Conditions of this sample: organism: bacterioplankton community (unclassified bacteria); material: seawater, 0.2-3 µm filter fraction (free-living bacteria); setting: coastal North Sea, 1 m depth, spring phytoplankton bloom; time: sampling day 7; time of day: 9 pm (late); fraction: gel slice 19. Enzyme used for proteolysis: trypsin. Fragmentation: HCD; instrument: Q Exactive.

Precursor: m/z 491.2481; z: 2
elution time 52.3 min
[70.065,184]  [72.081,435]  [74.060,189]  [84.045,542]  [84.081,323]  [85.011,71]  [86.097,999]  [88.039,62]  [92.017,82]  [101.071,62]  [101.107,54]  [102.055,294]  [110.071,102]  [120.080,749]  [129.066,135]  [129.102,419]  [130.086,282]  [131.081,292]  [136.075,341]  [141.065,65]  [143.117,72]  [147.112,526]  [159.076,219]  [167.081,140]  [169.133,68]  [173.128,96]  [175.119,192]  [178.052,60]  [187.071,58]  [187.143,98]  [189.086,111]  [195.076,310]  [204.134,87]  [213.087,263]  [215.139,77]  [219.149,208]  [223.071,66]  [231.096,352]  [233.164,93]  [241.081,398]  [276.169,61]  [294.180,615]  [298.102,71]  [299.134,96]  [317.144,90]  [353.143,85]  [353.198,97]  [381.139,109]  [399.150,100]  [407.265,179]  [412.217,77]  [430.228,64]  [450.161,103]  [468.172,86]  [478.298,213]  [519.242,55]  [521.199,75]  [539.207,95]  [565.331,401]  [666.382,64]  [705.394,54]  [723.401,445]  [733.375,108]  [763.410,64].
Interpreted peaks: y1 at 147.112 | y2 at 294.180 | y3 at 407.265 | y4 at 478.298 | y5 at 565.331 | y6 at 666.382 | y7 at 723.401 | y1-H2O at 129.102 | y1-NH3 at 130.086 | y2-H2O at 276.169 | y7-H2O at 705.394 | y7-H2O 2+ at 353.198 | b2-H2O at 241.081 | b3-H2O at 298.102 | b4-H2O at 399.150 | a1 at 102.055 | a2 at 231.096 | int. GT-CO at 131.081 | int. GT-H2O at 141.065 | int. GT at 159.076 | int. EG at 187.071 | int. TS at 189.086 | int. GTSA at 317.144 | imm(T) at 74.060 | imm(E-H2O) at 84.045 | imm(K-NH3) at 84.081 | imm(L/I) at 86.097 | imm(K) at 101.107 | imm(F) at 120.080
Proposed sequence: EEGTSALFK [secure]
Molecular formula: C43H68N10O16; Error: +0.2 ppm; Matched intensity: 66%; Bond coverage: 7 of 8; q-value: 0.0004; Observed mass: 980.482 Da; Residues the ladder does not order: none